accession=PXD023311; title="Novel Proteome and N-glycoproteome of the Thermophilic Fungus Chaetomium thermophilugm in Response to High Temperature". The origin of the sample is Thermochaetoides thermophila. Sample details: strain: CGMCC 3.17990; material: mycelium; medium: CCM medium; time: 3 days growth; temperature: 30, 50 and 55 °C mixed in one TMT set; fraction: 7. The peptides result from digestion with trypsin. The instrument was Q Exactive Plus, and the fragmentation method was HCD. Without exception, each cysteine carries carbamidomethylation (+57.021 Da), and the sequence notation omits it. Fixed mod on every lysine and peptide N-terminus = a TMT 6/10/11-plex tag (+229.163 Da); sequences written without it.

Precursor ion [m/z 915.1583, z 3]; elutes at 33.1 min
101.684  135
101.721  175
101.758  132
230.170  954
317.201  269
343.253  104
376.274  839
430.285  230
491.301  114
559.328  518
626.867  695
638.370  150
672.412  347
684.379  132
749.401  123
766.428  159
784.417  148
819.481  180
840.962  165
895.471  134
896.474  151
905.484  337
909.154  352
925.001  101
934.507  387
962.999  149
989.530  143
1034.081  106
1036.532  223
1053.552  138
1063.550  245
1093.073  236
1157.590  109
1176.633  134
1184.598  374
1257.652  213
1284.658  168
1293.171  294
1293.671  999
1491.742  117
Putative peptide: SLELFN(deam)EIAEDKEQFDK [very high, 99%]
Theoretical neutral mass: 2742.4572 Da | Precursor mass error: -1.5 ppm | Share of listed intensity explained: 78% | Bond coverage: 15 of 16 | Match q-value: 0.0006 | From protein: Heat shock protein hsp90-like protein (CTHT_0068330, G0SH15) | Protein's organism: Chaetomium thermophilum | Observed mass: 2742.453 Da | Order not shown by the fragments: A9-E10
Fragment annotation:
whole tag	230.170
b1	317.201
y1	376.274
b2	430.285
y2	491.301
b3	559.328
y6(2+)	626.867
y3	638.370
b4	672.412
y7(2+)	684.379
y4-NH3	749.401
y4	766.428
y9(2+)	784.417
b5	819.481
y10(2+)	840.962
y5	895.471
y11-H2O(2+)	896.474
y11(2+)	905.484
prec-H2O(3+)	909.154
b12(2+)	925.001
b6	934.507
y12(2+)	962.999
b13(2+)	989.530
y13(2+)	1036.532
b14(2+)	1053.552
b7	1063.550
y14(2+)	1093.073
y15(2+)	1157.590
b8	1176.633
b16(2+)	1184.598
b11	1491.742